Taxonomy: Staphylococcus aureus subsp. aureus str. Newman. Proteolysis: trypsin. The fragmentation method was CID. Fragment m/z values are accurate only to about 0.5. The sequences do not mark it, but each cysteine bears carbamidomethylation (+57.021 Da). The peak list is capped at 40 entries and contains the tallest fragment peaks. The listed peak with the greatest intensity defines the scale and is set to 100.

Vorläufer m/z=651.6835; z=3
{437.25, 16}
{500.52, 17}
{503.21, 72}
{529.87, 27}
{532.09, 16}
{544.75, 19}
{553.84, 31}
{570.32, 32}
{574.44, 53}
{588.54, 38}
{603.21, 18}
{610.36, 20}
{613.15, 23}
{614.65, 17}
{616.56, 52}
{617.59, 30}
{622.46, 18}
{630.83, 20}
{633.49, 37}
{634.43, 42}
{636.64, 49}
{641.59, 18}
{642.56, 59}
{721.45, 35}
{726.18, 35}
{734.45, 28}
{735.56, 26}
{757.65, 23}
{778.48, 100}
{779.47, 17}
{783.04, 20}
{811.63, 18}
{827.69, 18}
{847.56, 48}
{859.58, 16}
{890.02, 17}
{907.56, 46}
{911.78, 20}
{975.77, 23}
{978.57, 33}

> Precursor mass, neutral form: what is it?
Mass (neutral) 1952.029 Da, computed as (m/z − 1.00728) × 3.

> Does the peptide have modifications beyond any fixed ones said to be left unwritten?
No, none.

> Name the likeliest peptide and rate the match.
{"LKEISYIQAEGFAGGELK": 0.99}

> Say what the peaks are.
503.21 (y5); 553.84 (y11²⁺); 574.44 (y6); 588.54 (b10²⁺); 610.36 (y12²⁺); 721.45 (y7); 726.18 (b13²⁺); 734.45 (b6); 778.48 (y8); 779.47 (y8 M+1); 783.04 (b15²⁺ or y15-H2O²⁺); 847.56 (b7 or b16²⁺); 907.56 (y9); 978.57 (y10)